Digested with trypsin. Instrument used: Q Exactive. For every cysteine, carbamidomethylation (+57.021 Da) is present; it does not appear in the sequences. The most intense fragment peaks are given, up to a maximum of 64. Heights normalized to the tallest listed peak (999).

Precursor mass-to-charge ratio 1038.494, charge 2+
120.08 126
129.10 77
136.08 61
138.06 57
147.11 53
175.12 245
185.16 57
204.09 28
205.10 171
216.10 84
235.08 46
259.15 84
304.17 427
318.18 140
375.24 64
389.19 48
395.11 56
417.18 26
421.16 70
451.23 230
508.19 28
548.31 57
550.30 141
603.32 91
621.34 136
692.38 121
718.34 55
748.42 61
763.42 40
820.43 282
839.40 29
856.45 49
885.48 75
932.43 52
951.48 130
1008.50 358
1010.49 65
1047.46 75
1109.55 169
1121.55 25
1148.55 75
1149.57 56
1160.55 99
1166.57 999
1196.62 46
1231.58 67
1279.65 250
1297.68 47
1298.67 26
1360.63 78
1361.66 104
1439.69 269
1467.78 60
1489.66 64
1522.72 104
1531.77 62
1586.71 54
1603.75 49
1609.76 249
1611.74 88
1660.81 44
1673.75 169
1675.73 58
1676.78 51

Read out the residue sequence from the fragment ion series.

The precursor, m/z 1038.494 with charge state 2+, has neutral mass 2074.973 Da.

We read the y series from the C-terminus, starting from water plus a proton (19.018):
y1 175.12: +156.10 = R
y3 451.23: +276.11 = perhaps E + F (order unknown)
y4 550.30: +99.07 = V
y5 621.34: +71.04 = A
y6 692.38: +71.04 = A
y7 763.42: +71.04 = A
y8 820.43: +57.01 = G
y9 951.48: +131.05 = M
y10 1008.50: +57.02 = G
y11 1109.55: +101.05 = T
y12 1166.57: +57.02 = G
y13 1279.65: +113.08 = L/I
y14 1439.69: +160.04 = C(+57.02)
y15 1586.71: +147.02 = M(+15.99)
y16 1673.75: +87.04 = S
End of the y ladder to MH+: 402.23 = a stretch that the mass alone does not identify

b ladder from the N-terminus, baseline proton = 1.007:
b2 205.10: +204.09 = perhaps F + G (order unknown)
b3 304.17: +99.07 = V

Given the precursor mass, the b ion at 304.17 and the y ion at 1673.75 break bonds that are 99.07 apart: V

Partial sequence: <204.09>VVSM[+15.9949]CLGTGMGAAAV<276.11>R. I and L are not distinguished.

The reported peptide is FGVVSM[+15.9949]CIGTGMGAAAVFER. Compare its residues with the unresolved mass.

FG accounts for the 204.09 gap (calc. 204.090).
FE accounts for the 276.11 gap (calc. 276.111).
Calculated mass 2074.964 Da; observed 2074.973 Da.

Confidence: 99%
Identified fragments: y1 (175.12) | y3 (451.23) | y4 (550.30) | y5 (621.34) | y6 (692.38) | y7 (763.42) | y8 (820.43) | y9 (951.48) | y10 (1008.50) | y11 (1109.55) | y12 (1166.57) | y13 (1279.65) | y14 (1439.69) | y15 (1586.71) | y16 (1673.75) | b2 (205.10) | b3 (304.17) | y15-64 (1522.72) | y16-64 (1609.76) | int. GTG (216.10) | int. SM[+15.9949] (235.08) | int. AVF (318.18) | int. SM[+15.9949]C (395.11) | int. M[+15.9949]CI (421.16) | int. SM[+15.9949]CI (508.19) | immonium F (120.08)